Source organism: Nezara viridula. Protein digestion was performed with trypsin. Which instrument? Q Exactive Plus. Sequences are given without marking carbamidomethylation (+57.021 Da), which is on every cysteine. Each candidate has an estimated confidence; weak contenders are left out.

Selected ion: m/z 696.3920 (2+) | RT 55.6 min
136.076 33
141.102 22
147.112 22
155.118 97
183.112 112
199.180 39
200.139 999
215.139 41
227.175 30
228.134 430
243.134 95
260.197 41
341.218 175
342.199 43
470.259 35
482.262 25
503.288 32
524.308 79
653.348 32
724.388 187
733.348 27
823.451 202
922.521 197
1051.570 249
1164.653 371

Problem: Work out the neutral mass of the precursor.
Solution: With 1.00728 as the proton mass, (m/z − 1.00728) × 2 = 1390.769 Da.

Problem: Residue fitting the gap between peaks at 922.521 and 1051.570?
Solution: Observed difference: 129.049. Matching residue: glutamate (E). Residue mass: 129.043.

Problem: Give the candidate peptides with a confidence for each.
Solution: NILEVVAETYIK (0.99)

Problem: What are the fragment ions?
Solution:
200.139	a2
228.134	b2
1164.653	y10
1051.570	y9
823.451	y7
922.521	y8
724.388	y6
341.218	b3
243.134	internal LE
524.308	y4
342.199	internal LEV
260.197	y2
215.139	internal LE-CO
199.180	internal IL-CO
470.259	b4
136.076	imm. Y
653.348	y5
227.175	internal IL
147.112	y1

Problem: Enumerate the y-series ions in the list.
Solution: y1, y2, y4, y5, y6, y7, y8, y9 and y10.

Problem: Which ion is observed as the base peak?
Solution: Ion: a2. m/z: 200.139. Corresponds to the first 2 residues (NI), charge 1+, minus CO.

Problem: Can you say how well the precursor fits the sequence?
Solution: A theoretical m/z of 696.3927 puts the error at -1.0 ppm.

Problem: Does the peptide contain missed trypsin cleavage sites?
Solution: No missed sites.